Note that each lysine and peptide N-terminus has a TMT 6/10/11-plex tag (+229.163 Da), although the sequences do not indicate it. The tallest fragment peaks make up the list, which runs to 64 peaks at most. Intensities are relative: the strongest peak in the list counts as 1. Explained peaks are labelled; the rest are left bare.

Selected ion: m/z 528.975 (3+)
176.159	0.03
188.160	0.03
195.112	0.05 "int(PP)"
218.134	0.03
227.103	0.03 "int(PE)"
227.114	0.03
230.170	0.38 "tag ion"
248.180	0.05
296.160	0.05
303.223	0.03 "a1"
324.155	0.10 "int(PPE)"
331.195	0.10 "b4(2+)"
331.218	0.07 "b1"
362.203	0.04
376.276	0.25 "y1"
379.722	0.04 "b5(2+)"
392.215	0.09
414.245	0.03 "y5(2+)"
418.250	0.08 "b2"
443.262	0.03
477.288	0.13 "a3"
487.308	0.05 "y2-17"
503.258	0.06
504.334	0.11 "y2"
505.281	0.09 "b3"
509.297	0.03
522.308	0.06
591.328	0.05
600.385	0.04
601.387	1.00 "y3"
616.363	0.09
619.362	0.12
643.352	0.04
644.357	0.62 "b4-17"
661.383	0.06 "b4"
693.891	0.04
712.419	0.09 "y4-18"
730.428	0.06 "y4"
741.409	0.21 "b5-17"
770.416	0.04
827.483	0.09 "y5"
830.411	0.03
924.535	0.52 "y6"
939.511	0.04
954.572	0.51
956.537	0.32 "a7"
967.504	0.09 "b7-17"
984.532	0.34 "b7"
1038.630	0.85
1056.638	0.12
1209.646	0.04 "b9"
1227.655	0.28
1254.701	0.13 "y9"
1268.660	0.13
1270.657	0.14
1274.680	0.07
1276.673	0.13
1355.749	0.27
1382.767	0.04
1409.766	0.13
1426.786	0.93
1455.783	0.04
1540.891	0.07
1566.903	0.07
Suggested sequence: TSSRPPEPQK
Conf.: firm
PTMs: only the fixed ones
Molecular formula: C63[13C]8H119N17[15N]2O21
Calculated monoisotopic mass: 1583.9037 Da
Matched intensity: 52%
Cleavages seen: 9 of 9
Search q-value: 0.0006
Neutral mass: 1583.903 Da
Peptide ends: one end was not made by the enzyme

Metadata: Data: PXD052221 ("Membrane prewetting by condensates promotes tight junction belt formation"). The analysed material came from Canis lupus familiaris. Experimental condition: strain: MDCK-II. Digestion enzyme: trypsin. Instrument: Orbitrap Fusion Lumos.